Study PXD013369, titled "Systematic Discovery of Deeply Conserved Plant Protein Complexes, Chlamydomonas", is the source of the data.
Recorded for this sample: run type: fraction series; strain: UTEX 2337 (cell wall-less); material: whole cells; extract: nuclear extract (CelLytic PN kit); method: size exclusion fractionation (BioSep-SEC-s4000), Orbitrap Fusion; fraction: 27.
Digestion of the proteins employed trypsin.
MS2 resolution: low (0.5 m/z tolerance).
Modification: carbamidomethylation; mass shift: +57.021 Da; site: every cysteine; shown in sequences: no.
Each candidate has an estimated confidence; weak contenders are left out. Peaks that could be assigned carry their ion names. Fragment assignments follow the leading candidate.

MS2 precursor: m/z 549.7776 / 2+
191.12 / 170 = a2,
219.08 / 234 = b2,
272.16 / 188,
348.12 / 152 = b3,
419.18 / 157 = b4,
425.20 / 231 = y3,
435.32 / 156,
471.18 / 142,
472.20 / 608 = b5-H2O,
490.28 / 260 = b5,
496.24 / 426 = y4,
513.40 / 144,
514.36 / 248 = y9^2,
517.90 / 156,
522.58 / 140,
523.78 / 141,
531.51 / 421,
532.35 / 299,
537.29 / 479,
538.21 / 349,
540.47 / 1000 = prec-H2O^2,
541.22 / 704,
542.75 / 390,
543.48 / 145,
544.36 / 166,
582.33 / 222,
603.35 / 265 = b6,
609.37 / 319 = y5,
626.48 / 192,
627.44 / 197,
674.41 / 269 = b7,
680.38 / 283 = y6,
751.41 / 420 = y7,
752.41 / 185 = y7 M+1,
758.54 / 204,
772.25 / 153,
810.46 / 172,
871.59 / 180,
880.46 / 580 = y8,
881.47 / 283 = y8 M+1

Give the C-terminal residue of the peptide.
Lysine, K.

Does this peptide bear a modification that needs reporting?
No, none to report.

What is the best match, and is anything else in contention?
AFEAALADYK, almost certain, 99%

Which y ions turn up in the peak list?
y3, y4, y5, y6, y7, y8 and y9.

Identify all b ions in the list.
b2, b3, b4, b5, b6 and b7.

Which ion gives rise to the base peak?
m/z: 540.47 | Ion: prec-H2O^2 | Description: the whole peptide after loss of water